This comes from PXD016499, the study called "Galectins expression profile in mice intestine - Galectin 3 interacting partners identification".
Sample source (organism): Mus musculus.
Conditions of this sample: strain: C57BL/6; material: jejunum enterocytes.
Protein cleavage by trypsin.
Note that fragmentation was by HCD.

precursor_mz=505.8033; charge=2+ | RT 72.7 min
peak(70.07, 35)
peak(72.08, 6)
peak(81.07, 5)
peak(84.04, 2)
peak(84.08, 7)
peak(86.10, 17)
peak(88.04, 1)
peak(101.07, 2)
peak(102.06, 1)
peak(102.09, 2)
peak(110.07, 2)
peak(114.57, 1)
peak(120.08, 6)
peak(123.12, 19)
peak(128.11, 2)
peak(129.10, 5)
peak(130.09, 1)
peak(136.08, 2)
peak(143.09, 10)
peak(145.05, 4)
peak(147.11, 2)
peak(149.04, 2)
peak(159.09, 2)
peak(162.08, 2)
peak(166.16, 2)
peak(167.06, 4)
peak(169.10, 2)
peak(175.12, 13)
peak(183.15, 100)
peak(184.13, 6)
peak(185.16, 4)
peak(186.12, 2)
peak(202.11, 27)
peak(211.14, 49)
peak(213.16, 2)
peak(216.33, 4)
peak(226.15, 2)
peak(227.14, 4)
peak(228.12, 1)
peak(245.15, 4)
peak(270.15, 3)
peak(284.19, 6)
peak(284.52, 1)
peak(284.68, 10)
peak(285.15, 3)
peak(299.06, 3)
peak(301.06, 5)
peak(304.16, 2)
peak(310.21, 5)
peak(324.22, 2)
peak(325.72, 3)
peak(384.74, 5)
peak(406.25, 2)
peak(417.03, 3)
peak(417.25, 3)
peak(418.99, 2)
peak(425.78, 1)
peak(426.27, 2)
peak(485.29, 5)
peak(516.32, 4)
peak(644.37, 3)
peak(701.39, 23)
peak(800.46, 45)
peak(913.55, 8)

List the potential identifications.
PIVGQVLER (99%)

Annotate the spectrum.
m/z 70.07: Imm-P
m/z 72.08: Imm-V
m/z 84.04: Imm-E-H2O
m/z 86.10: Imm-L/I
m/z 101.07: Imm-Q
m/z 102.06: Imm-E
m/z 175.12: y1
m/z 183.15: a2
m/z 185.16: internal IV-CO
m/z 211.14: b2
m/z 213.16: internal IV
m/z 285.15: internal VGQ
m/z 304.16: y2
m/z 310.21: b3
m/z 417.25: y3
m/z 516.32: y4
m/z 644.37: y5
m/z 701.39: y6
m/z 800.46: y7
m/z 913.55: y8

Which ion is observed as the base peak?
m/z: 183.15 | Ion: a2 | Description: the first 2 residues (PI), charge 1+, minus CO

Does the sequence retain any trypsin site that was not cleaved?
It has none.

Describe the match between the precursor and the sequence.
Computed m/z 505.8033, giving 0.0 ppm error.